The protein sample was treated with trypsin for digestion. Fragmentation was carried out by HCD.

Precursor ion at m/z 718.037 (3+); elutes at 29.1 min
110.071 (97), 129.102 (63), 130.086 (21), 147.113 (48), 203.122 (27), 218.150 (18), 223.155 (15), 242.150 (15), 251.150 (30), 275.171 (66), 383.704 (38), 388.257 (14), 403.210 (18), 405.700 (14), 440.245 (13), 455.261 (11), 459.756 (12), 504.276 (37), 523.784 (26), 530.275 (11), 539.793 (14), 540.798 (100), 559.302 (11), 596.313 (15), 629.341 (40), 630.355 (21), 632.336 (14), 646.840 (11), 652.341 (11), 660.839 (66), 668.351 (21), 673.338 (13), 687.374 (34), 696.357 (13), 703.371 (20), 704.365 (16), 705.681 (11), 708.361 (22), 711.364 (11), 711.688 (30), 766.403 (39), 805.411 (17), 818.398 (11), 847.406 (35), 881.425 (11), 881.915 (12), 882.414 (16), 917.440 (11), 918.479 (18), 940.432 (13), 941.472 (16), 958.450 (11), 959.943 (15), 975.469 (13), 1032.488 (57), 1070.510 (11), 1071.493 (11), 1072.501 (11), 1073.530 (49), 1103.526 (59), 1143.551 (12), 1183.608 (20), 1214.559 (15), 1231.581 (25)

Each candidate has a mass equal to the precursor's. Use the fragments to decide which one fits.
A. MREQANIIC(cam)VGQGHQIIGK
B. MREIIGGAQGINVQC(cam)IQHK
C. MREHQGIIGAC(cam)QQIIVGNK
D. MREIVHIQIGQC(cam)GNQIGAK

D

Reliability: 90%
Matched peaks:
ion	m/z
immonium H	110.07
y1-18	129.10
y1-17	130.09
y1	147.11
y2	218.15
int IGA	242.15
y3	275.17
b6^2	383.70
y4	388.26
b7^2	440.25
b8^2	504.28
b4	530.28
b5	629.34
y6	630.36
y7	687.37
b6	766.40
y8	847.41
y9-17	958.45
y9	975.47
y10	1032.49